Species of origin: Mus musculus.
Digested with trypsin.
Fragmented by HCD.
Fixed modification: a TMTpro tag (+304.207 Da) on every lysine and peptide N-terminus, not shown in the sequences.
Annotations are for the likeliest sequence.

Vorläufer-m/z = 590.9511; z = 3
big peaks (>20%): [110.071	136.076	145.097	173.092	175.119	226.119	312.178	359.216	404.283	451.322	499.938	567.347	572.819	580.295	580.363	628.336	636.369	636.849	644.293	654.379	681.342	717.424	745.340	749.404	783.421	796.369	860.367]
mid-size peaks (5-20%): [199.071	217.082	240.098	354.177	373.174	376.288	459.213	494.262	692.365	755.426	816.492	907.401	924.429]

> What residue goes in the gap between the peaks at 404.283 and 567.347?
The gap comes to 163.064. The residue that fits is tyrosine (Y), residue mass 163.063.

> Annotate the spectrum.
110.071 immonium H
136.076 immonium Y
175.119 y(1)
199.071 int(SE-H2O)
217.082 int(SE)
312.178 y(2)
373.174 y(6)++
376.288 a(1)
404.283 b(1)
459.213 y(3)
567.347 b(2)
580.295 y(5)-CH4SO
636.369 b(3)-H2O
644.293 y(5)
654.379 b(3)
681.342 y(6)-CH4SO
745.340 y(6)
755.426 a(4)
783.421 b(4)
796.369 y(7)-CH4SO
860.367 y(7)
924.429 y(8)-CH4SO

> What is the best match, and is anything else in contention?
VYSEQDTGQM[Oxidation]HR
ID confidence: 0.98